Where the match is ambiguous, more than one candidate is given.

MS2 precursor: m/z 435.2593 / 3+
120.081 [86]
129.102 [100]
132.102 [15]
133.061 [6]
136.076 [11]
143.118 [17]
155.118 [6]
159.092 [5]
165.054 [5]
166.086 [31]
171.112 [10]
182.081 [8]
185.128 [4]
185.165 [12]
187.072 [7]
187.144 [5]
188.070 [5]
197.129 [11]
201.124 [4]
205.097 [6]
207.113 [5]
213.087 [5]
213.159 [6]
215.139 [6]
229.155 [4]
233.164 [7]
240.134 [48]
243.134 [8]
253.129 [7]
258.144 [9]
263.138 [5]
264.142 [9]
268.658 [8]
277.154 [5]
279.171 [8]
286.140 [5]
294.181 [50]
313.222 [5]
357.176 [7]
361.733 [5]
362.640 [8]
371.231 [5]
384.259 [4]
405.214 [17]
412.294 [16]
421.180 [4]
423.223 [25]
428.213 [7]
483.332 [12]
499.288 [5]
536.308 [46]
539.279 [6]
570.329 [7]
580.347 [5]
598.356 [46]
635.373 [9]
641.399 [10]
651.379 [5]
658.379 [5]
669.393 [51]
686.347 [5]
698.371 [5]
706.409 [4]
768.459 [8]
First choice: KLAVADAVIEKF, 0.99
Elemental formula: C61H102N14O17 | Theoretical neutral mass: 1302.7547 Da | Mass error: +1.0 ppm | Matched intensity: 67% | From protein: Tryptophan--tRNA ligase, mitochondrial (WARS2, Q9UGM6) | Location: 303-314 | Taxon: Homo sapiens | Precursor neutral mass: 1302.756 Da
Peaks accounted for: 120.081 -> Imm-F | 143.118 -> int(AV-CO) | 166.086 -> y1 | 171.112 -> int(AV) | 185.128 -> int(LA) | 185.165 -> int(VI-CO) | 187.072 -> int(AD) | 213.159 -> int(VI) | 215.139 -> int(IE-CO) | 233.164 -> b5-H2O(2+) | 240.134 -> int(EK-H2O) | 243.134 -> int(IE) | 258.144 -> int(EK) | 268.658 -> y4(2+) | 277.154 -> y2-NH3 | 286.140 -> int(VAD) | 294.181 -> y2 | 313.222 -> b3 | 357.176 -> int(AVAD) | 371.231 -> int(IEK) | 405.214 -> y3-H2O | 412.294 -> b4 | 423.223 -> y3 | 483.332 -> b5 | 536.308 -> y4 | 580.347 -> b6-H2O | 598.356 -> b6 | 635.373 -> y5 | 641.399 -> a7 | 651.379 -> b7-H2O | 669.393 -> b7 | 706.409 -> y6 | 768.459 -> b8

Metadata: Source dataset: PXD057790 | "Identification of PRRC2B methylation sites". Sample species: Homo sapiens. Sample details: strain: HEK 293T; extract: chymotrypsin digest. Enzymatic digestion was performed using chymotrypsin. The measurements used Q Exactive as the mass spectrometer and HCD for fragmentation.